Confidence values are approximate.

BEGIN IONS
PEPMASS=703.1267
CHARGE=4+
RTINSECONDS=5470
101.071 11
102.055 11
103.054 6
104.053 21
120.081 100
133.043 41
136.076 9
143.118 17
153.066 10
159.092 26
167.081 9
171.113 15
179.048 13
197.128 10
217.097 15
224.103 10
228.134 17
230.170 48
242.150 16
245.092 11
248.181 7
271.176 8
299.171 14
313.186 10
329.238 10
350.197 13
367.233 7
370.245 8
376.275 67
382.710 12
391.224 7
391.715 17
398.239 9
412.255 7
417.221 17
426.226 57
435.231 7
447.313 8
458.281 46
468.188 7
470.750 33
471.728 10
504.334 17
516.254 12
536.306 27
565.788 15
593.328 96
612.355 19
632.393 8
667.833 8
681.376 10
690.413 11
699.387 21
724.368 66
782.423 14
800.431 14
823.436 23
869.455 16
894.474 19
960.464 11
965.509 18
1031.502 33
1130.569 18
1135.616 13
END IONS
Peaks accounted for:
mz,ion
376.275,y1 +K[TMT6plex]
536.306,y2 +C[Carbamidomethyl]
593.328,y3 +G
724.368,y4 +M
823.436,y5 +V
894.474,y6 +A
965.509,y7 +A
1135.616,y9 +GL
329.238,b1 +[TMT6plex]-V
458.281,b2 +E
612.355,b4 +PG
699.387,b5 +S
800.431,b6 +T
960.464,b7 +C[Carbamidomethyl]
1031.502,b8 +A
1130.569,b9 +V
681.376,b5-H2O
782.423,b6-H2O
143.118,int. AV-CO
171.113,int. AV
228.134,int. GLG
242.150,int. LGA
299.171,int. GLGA
313.186,int. GLAA
102.055,imm(E)
104.053,imm(M)
120.081,imm(F)
133.043,imm(C(cam))
230.170,cleaved tag
Likeliest peptide: [TMT6plex]-VEPGSTC[Carbamidomethyl]AVFGLGAVGLAAVMGC[Carbamidomethyl]K[TMT6plex]
Estimated confidence: 0.99
Modifications: a TMT 6/10/11-plex tag on the N-terminus, carbamidomethylation on C7, carbamidomethylation on C23 and a TMT 6/10/11-plex tag on K24
Precursor mass error: +1.2 ppm
Source protein: Alcohol dehydrogenase 8b (LOC100702802, A0A669DET4)
Organism: Oreochromis niloticus
Residues whose order the peaks leave open: P3-G4, F10-V15, G16-L17

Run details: The sample is from Oreochromis niloticus niloticus. Recorded for this sample: fraction: 10. Cleavage enzyme: trypsin. Instrument: Q Exactive, HCD.